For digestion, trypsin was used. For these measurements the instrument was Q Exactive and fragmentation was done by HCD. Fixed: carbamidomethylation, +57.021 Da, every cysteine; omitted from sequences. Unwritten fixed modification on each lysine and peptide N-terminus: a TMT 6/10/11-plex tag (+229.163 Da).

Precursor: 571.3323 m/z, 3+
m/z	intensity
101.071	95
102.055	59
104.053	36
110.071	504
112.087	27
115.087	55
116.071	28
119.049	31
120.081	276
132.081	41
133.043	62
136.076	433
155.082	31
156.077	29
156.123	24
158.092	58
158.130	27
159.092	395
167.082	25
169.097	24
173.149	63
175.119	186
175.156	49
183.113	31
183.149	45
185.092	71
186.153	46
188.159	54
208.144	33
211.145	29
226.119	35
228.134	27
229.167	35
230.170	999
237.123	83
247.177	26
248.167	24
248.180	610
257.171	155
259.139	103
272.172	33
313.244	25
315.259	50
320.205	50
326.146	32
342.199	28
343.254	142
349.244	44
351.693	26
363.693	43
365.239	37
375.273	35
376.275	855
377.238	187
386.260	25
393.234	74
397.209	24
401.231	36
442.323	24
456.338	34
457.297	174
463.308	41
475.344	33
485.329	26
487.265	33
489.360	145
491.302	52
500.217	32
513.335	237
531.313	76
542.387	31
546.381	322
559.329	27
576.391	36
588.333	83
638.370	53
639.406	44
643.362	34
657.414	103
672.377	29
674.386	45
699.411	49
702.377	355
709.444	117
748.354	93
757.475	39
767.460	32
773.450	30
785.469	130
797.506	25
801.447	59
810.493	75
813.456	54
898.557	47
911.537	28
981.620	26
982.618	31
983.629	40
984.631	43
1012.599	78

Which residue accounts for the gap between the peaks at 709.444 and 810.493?
Observed difference: 101.049. Matching residue: threonine (T). Residue mass: 101.048.

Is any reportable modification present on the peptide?
No reportable modification.

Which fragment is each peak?
y1 at 376.275, y2 at 489.360, y3 at 546.381, y4 at 709.444, y5 at 810.493, y6 at 911.537, b1 at 377.238, b3 at 531.313, b4 at 588.333, b5 at 702.377, b6 at 801.447, a1 at 349.244, a5 at 674.386, a6 at 773.450, PGGN internal at 326.146, imm(F) at 120.081, imm(Y) at 136.076, intact tag at 230.170

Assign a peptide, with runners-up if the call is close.
1) FPGGNVTTYGLK | 0.99
Looks chimeric with: INLSQLNWHK/3 at m/z 571.01, with b2 at 457.297, y2 at 513.335, b4 at 657.414, y3 at 699.411, b5 at 785.469, y4 at 813.456, b6 at 898.557, b7 at 1012.599